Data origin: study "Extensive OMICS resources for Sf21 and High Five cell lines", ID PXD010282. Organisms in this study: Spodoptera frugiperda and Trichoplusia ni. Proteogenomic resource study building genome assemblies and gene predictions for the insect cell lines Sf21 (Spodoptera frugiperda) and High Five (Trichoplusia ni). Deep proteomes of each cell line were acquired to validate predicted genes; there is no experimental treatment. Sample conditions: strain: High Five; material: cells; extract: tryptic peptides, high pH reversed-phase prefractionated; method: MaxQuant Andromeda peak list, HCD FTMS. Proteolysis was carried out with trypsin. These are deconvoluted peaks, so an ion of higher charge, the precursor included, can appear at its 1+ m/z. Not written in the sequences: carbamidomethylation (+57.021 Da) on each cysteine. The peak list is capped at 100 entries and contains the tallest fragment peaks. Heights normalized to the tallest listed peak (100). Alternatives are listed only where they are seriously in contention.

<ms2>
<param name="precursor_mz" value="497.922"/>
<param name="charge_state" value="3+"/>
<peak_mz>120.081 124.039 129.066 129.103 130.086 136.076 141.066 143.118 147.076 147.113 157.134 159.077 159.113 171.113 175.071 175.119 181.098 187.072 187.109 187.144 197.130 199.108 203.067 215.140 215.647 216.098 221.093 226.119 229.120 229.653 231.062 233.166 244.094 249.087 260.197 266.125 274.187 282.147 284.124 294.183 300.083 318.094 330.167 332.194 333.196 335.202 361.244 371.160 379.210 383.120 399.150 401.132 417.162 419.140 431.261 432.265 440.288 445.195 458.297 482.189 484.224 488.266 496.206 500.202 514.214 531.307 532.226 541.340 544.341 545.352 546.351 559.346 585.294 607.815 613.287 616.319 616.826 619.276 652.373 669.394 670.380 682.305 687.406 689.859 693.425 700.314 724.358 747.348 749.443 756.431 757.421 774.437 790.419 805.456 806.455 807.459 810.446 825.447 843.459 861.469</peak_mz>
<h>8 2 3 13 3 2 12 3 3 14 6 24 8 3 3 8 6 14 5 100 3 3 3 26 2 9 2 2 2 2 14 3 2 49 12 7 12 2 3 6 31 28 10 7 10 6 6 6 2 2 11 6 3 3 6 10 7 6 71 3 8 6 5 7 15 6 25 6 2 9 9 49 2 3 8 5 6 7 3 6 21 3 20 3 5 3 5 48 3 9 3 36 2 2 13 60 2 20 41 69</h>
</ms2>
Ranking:
  TIDDSVSSQTPTLK - 99%
Modified residues: none | Formula: C62H106N16O26 | Calculated monoisotopic mass: 1490.7464 Da | Intensity explained: 59% | Bond coverage: 12 of 13 | Precursor neutral mass: 1490.744 Da
Fragment ions: 129.10 y1-H2O, 130.09 y1-NH3, 147.08 internal SS-CO, 147.11 y1, 159.11 internal SV-CO, 171.11 internal TP-CO, 175.07 internal SS, 181.10 internal TP-H2O, 187.11 internal SV, 187.14 a2, 197.13 b2-H2O, 199.11 internal TP, 203.07 internal DS, 215.14 b2, 216.10 internal SQ, 229.12 internal ID, 229.65 y4²⁺, 231.06 internal DD, 260.20 y2, 300.08 internal DDS-H2O, 318.09 internal DDS, 330.17 b3, 335.20 y6-H2O²⁺, 361.24 y3, 379.21 y7-NH3²⁺, 417.16 internal DDSV, 440.29 y4-H2O, 445.20 b4, 458.30 y4, 514.21 b5-H2O, 532.23 b5, 541.34 y5-H2O, 559.35 y5, 613.29 b6-H2O, 669.39 y6-H2O, 670.38 y6-NH3, 687.41 y6, 700.31 b7-H2O, 756.43 y7-H2O, 774.44 y7, 843.46 y8-H2O, 861.47 y8